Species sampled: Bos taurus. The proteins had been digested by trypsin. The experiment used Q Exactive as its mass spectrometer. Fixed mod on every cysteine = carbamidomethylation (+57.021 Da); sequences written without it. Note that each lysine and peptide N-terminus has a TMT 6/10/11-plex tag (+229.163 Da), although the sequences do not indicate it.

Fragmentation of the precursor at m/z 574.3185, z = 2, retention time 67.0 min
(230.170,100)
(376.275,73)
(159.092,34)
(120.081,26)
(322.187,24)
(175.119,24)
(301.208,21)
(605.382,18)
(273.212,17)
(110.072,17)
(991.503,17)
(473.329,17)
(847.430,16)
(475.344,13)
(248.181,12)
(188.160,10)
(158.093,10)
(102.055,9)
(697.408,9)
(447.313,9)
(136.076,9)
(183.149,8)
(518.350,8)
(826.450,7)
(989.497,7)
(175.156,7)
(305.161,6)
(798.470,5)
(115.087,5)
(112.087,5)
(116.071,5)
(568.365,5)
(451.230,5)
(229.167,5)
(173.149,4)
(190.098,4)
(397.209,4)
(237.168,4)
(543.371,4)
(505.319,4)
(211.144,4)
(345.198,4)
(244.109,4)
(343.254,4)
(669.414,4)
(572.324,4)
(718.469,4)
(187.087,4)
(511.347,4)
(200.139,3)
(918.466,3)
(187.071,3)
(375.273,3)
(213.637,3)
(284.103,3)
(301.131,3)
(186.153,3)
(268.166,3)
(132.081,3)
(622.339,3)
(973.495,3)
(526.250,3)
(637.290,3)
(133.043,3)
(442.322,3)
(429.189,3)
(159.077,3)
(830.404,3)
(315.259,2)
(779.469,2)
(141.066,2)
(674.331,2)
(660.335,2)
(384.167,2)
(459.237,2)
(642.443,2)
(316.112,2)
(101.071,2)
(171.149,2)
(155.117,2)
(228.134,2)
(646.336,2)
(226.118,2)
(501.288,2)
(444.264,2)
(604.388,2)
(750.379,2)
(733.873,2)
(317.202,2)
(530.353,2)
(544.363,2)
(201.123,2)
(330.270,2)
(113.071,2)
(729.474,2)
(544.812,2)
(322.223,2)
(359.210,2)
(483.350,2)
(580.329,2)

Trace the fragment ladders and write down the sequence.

The precursor is at m/z 574.3185, its charge is 2+, and its neutral mass is 1146.622 Da.

The y series is read from the C-terminus and starts from water plus a proton (19.018):
y1 175.119: +156.101 = R
y2 322.187: +147.068 = F
y3 451.230: +129.043 = E
y 637.290: +186.060 = a gap that could be W, or A + D, or E + G
y 750.379: +113.089 = L/I
y 847.430: +97.051 = P
Taking the last y ion from MH+ leaves 300.20 = A with the terminal +229.16

Starting from a proton (1.007), the b series reads from the N-terminus:
b1 301.208: +300.201 = A with the terminal +229.16
b3 511.347: +210.139 = a gap that could be L/I + P
b4 568.365: +57.018 = G
b5 697.408: +129.043 = E
b6 826.450: +129.042 = E
Last b -> MH+ - H2O (whole peptide): 303.17 = a gap that could be F + R

Calculated mass 1146.624 Da; matched peptide APLGEEFR. Telling L from I takes more than these masses.

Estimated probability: 0.99
Interpreted peaks:
whole tag: 230.170
Imm-F: 120.081
y2: 322.187
y1: 175.119
b1: 301.208
a1: 273.212
y7: 847.430
y1-NH3: 158.093
Imm-E: 102.055
b5: 697.408
b6: 826.450
y2-NH3: 305.161
Imm-R-NH3: 112.087
b4: 568.365
y3: 451.230
int(PLGE): 397.209
a5: 669.414
b3: 511.347
int(PLG): 268.166
int(PLGEE): 526.250
y5: 637.290
y7-NH3: 830.404
int(GEE): 316.112
y6: 750.379
a3: 483.350